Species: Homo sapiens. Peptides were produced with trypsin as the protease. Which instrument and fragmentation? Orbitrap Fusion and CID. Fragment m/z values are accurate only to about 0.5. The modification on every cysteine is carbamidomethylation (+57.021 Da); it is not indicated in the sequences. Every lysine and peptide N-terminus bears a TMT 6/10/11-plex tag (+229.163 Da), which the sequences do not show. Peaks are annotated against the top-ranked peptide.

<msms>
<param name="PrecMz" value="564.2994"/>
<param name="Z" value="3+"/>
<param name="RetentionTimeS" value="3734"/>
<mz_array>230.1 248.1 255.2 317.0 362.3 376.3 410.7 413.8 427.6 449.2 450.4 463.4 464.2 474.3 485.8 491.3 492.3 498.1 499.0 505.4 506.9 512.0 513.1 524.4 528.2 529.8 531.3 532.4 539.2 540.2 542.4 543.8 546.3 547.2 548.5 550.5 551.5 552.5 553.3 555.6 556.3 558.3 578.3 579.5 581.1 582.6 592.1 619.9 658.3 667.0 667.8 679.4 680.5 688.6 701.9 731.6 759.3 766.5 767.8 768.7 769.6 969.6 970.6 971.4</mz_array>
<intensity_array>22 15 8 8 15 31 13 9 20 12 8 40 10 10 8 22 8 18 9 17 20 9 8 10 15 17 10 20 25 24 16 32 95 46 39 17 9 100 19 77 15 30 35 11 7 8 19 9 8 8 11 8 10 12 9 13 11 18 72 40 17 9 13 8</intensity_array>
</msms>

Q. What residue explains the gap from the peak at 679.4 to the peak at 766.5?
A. Gap 87.1: serine (S), residue mass 87.0.

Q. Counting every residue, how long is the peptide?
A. A total of 11 residues.

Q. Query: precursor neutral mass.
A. The neutral mass is 1689.876 Da, from (m/z − 1.00728) × 3.

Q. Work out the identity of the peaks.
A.
mz,ion
362.3,b4²⁺
376.3,y1
427.6,b5²⁺
450.4,y10³⁺
463.4,b6²⁺
474.3,y2-NH3
491.3,y2
492.3,y2+i
506.9,b7²⁺
558.3,parent-H2O³⁺
578.3,y3
579.5,y3+i
658.3,b10²⁺
679.4,y4
766.5,y5

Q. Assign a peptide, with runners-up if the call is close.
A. IHNEMASTSDK
Posterior probability: 99%

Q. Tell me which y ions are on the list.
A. y1, y2, y3, y4, y5 and y10.